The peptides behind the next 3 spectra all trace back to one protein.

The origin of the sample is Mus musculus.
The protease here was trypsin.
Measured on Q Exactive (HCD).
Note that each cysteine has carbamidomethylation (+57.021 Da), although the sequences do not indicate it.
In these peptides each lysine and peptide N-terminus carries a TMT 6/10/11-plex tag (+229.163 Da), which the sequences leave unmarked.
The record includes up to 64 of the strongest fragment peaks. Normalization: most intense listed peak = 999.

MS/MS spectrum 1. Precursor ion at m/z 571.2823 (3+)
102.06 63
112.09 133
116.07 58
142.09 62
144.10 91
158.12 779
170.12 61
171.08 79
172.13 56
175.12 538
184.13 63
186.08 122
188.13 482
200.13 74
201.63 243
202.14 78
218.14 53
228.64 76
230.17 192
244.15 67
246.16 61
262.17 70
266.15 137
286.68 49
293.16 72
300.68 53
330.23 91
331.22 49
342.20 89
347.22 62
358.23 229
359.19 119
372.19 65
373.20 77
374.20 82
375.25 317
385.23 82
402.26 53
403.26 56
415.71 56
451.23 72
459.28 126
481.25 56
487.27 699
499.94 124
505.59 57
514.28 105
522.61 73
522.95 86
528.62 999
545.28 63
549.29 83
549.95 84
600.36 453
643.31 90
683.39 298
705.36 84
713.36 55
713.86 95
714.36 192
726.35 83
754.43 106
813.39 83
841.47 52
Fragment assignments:
mz,ion
175.12,y1
331.22,y2
402.26,y3
201.63,y3(2+)
266.15,y4(2+)
358.23,b1
487.27,b2
600.36,b3
385.23,y3-NH3
514.28,y4-NH3
643.31,y5-NH3
683.39,b4-CH4SO
754.43,b5-CH4SO
330.23,a1
459.28,a2
549.95,p-CH4SO(3+)
102.06,immonium E
112.09,immonium R-NH3
230.17,intact tag
Peptide: QELM[Oxidation]ASM[Oxidation]EEARR
Conf.: secure
Runners-up: none

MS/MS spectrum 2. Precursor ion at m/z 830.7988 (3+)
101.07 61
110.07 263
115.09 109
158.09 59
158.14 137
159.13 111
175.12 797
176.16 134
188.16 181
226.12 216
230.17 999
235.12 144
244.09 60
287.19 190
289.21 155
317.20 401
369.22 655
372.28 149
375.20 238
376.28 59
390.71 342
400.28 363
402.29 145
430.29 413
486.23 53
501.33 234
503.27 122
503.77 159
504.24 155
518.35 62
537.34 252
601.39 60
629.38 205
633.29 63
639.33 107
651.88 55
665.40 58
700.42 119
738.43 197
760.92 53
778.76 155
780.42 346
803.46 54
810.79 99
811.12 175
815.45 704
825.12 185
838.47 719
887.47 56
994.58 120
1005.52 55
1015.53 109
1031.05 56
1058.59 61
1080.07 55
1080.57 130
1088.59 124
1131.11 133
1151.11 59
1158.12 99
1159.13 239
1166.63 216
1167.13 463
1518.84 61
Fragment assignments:
mz,ion
175.12,y1
375.20,y3
504.24,y4
633.29,y5
738.43,y8(2+)
838.47,y10(2+)
1031.05,y14(2+)
317.20,b1
430.29,b2
501.33,b3
629.38,b4
700.42,b5
815.45,b6
1015.53,b8
1058.59,b13(2+)
158.09,y1-NH3
486.23,y4-H2O
887.47,y11-NH3(2+)
289.21,a1
402.29,a2
601.39,a4
825.12,p-NH3(3+)
101.07,immonium Q
230.17,intact tag
Peptide: SLAQADAEKQKEEAER
Conf.: secure
Runners-up: none

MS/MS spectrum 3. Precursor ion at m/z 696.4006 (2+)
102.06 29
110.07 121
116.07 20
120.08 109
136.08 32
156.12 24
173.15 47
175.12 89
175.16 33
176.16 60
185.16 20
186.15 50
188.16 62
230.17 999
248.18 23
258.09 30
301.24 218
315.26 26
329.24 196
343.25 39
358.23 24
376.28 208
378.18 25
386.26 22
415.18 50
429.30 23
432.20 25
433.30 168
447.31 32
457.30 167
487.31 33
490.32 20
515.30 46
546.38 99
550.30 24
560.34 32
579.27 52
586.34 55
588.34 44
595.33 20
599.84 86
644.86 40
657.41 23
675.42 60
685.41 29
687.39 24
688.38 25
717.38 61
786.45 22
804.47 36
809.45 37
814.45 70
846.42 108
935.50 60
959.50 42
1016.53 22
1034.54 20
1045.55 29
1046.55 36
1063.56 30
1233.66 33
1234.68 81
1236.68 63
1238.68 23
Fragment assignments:
mz,ion
376.28,y1
433.30,y2
546.38,y3
675.42,y4
804.47,y5
935.50,y6
1063.56,y7
329.24,b1
457.30,b2
588.34,b3
717.38,b4
846.42,b5
959.50,b6
1016.53,b7
657.41,y4-H2O
786.45,y5-H2O
1045.55,y7-H2O
301.24,a1
429.30,a2
560.34,a3
687.39,p-H2O(2+)
102.06,immonium E
230.17,intact tag
1046.55,y7-H2O isotope
Peptide: VQMEELGK
Conf.: secure
Runners-up: none

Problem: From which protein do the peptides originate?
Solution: Plectin (Plec, Q9QXS1).